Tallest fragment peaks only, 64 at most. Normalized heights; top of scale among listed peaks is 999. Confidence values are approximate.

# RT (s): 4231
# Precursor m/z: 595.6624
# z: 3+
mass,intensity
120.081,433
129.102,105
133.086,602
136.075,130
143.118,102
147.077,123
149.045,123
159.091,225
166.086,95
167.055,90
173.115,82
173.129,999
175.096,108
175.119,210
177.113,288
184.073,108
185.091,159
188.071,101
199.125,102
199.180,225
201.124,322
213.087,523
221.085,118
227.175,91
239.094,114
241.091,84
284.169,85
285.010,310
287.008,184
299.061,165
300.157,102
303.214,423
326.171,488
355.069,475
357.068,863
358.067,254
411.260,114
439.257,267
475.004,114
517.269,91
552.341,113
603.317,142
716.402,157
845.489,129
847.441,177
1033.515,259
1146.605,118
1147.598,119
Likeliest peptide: SLPDIIIWMLQGDKR (confidence 0.99)
Chemical formula: C81H133N21O22S | Share of listed intensity explained: 37% | Protein's organism: Mus musculus | Measured neutral mass: 1783.965 Da | Specificity: one end was not made by the enzyme
Labelled peaks: a2 173.13; internal LPD 326.17; y2 303.21; b2 201.12; internal LPDI 439.26; y8 1033.52; Imm-W 159.09; y1 175.12; y7 847.44; y6 716.40; y5 603.32; y9 1146.61; internal PDIII 552.34; y8++ 517.27

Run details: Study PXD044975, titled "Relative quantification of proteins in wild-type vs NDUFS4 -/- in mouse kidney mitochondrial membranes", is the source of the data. The specimen is from Mus musculus. Sample details: material: kidney mitochondrial membranes; genotype: Ndufs4 knockout (-/-); health: Leigh syndrome model; time: age 4-5 weeks. The protease here was trypsin. Spectra were acquired by HCD fragmentation; the instrument was Q Exactive HF.